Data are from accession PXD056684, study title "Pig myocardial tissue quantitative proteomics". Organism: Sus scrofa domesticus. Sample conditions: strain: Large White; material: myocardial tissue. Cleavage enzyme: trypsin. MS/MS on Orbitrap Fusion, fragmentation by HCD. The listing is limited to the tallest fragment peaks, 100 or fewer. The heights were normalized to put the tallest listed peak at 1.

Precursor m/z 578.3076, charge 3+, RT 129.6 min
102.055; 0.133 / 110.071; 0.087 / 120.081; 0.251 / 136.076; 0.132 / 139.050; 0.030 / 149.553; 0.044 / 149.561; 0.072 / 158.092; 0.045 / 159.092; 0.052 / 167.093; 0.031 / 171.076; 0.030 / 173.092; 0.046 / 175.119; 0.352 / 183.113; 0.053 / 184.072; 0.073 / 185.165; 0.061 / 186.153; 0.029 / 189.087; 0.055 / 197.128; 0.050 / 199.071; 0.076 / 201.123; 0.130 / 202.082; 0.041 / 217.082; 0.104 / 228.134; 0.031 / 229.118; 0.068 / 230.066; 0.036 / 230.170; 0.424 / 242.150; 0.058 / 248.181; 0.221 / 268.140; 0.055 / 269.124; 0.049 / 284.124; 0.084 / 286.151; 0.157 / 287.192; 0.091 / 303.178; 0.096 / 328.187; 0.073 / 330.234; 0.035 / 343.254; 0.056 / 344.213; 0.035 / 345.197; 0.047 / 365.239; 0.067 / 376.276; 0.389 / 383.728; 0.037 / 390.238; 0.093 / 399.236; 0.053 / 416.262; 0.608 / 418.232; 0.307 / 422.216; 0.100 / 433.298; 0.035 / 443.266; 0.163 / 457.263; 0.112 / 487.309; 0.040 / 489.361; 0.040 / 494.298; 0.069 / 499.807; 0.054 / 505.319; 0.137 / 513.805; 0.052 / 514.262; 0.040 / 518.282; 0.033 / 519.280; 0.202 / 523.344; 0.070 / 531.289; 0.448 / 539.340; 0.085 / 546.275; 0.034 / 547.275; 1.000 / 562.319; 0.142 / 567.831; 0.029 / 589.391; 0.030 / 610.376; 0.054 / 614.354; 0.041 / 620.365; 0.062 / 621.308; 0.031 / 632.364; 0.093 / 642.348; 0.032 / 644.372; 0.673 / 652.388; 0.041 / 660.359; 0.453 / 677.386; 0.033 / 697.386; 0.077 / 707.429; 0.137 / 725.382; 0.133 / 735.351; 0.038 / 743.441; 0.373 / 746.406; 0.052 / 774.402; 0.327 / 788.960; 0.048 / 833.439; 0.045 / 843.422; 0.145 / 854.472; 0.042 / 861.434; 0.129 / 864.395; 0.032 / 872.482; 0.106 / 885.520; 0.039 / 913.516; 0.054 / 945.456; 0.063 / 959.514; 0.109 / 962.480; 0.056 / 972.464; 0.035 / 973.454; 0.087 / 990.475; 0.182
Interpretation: [+229.1629]-GMELNSEVLDIQR (prob. 99%)
Mods: a TMT 6/10/11-plex tag on the N-terminus
Formula: C70[13C]4H126N19[15N]O25S
Calculated monoisotopic mass: 1731.9028 Da
Precursor error: -1.1 ppm
Explained intensity: 65%
Precursor neutral mass: 1731.901 Da
Peak annotations: 547.275 b3, 644.372 y5, 416.262 y3, 660.359 b4, 531.289 y4, 230.170 tag ion, 743.441 y6, 175.119 y1, 774.402 b5, 418.232 b2, 519.280 a3, 990.475 b7, 286.151 y2-NH3, 843.422 b6-H2O, 102.055 immonium E, 201.123 internal EV-CO, 861.434 b6, 959.514 y8, 872.482 y7, 217.082 internal SE, 303.178 y2, 632.364 a4, 390.238 a2, 287.192 b1, 973.454 b7-NH3, 199.071 internal SE-H2O, 184.072 internal NS-H2O, 328.187 internal VLD, 229.118 internal EV, 242.150 internal IQ, 962.480 a7, 189.087 internal SE-CO, 399.236 y3-NH3, 746.406 a5, 158.092 y1-NH3, 833.439 a6, 854.472 y7-H2O, 202.082 internal NS, 514.262 y4-NH3, 972.464 b7-H2O, 642.348 b4-H2O, 228.134 internal LN